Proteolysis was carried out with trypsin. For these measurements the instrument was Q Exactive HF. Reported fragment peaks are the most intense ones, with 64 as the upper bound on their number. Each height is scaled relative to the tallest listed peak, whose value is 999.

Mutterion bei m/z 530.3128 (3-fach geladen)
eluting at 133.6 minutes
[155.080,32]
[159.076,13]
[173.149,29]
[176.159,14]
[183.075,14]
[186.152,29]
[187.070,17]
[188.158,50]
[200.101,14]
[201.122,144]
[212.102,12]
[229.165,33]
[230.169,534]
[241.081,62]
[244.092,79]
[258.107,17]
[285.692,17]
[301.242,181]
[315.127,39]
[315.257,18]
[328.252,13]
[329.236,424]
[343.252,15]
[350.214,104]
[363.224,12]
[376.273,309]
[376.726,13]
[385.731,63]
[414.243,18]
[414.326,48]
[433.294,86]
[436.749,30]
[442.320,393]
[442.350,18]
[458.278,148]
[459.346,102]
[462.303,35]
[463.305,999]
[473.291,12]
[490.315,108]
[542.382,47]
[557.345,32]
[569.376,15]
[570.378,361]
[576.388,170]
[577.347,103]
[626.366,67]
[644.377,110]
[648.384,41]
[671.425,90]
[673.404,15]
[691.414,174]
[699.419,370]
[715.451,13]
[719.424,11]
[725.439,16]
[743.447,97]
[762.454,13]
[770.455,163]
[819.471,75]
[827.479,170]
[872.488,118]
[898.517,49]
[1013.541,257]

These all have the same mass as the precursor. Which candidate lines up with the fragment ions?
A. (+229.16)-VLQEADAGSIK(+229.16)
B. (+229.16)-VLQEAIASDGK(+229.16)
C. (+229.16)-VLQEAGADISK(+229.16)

Answer: C
Match counts for b and y ions: 9 for A, 8 for B and 14 for C.

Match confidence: 0.99
Interpreted peaks:
m/z 376.273: y1 +K(+229.16)
m/z 463.305: y2 +S
m/z 576.388: y3 +I
m/z 691.414: y4 +D
m/z 762.454: y5 +A
m/z 819.471: y6 +G
m/z 329.236: b1 +(+229.16)-V
m/z 442.320: b2 +L
m/z 570.378: b3 +Q
m/z 699.419: b4 +E
m/z 770.455: b5 +A
m/z 827.479: b6 +G
m/z 898.517: b7 +A
m/z 1013.541: b8 +D
m/z 673.404: y4-H2O
m/z 436.749: y7-H2O(2+)
m/z 301.242: a1
m/z 414.326: a2
m/z 542.382: a3
m/z 671.425: a4
m/z 159.076: internal-AD-CO
m/z 187.070: internal-AD
m/z 200.101: internal-AGA
m/z 201.122: internal-IS
m/z 244.092: internal-GAD
m/z 258.107: internal-QE
m/z 315.127: internal-AGAD
m/z 230.169: cleaved tag
Likely also present: (+229.16)-IDVSVEAASGGK(+229.16) (3+), giving y2 433.294, b2 458.278, y3 490.315, b3 557.345, y4 577.347, b4 644.377, y5 648.384, y6 719.424, b5 743.447, b6 872.488